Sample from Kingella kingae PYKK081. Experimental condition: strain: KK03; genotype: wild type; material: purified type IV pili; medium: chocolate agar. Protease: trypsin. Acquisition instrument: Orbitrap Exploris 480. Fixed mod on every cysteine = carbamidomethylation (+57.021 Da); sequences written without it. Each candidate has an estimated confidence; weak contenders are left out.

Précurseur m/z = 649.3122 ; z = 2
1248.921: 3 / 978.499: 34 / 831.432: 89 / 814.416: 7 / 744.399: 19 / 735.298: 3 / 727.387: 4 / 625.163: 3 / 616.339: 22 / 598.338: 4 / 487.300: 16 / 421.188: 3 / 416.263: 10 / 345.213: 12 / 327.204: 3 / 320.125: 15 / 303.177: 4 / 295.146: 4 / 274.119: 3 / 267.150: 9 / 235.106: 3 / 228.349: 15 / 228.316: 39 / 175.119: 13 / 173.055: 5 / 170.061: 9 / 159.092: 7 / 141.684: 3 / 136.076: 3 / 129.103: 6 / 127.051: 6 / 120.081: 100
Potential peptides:
- GDFFSQEALQR [0.99]
Calculated mass: 1296.6099 Da | Mass error: -0.0 ppm | Backbone bonds with an ion: 9 of 10 | Protein: Outer membrane protein assembly factor BamA (bamA, A0AAX2J2Y1) | Organism: Kingella kingae | Stretches of unproven order: G1-D2
Fragment assignments: 120.081 -> F immonium; 173.055 -> b2; 175.119 -> y1; 235.106 -> internal FS; 267.150 -> internal FF-CO; 295.146 -> internal FF; 303.177 -> y2; 320.125 -> b3; 416.263 -> y3; 487.300 -> y4; 616.339 -> y5; 744.399 -> y6; 831.432 -> y7; 978.499 -> y8